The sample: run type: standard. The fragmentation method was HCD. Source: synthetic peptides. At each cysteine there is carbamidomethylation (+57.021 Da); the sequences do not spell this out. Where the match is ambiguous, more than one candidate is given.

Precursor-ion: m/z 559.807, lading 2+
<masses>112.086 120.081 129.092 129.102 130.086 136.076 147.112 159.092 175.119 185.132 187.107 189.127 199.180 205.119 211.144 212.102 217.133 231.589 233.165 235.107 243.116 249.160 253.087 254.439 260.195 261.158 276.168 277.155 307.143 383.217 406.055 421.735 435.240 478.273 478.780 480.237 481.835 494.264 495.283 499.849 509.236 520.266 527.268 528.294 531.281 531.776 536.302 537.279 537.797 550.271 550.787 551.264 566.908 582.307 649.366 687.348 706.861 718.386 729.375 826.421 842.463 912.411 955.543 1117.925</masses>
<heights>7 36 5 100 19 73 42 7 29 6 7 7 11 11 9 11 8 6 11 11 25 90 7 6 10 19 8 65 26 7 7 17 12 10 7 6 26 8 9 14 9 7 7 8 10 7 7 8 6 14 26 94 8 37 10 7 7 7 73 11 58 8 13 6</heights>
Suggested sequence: YLIFFKCK [99%]
Mods: only the fixed ones; Backbone bonds with an ion: 7 of 7; Order not fixed by the main ion series: none
Ions assigned:
147.112 y1 +K
307.143 y2 +C
435.240 y3 +K
582.307 y4 +F
729.375 y5 +F
842.463 y6 +I
421.735 y6^2
955.543 y7 +L
478.273 y7^2
277.155 b2 +YL
129.102 y1-H2O
130.086 y1-NH3
249.160 a2
233.165 int. IF-CO
261.158 int. IF
276.168 int. FK
120.081 imm F
136.076 imm Y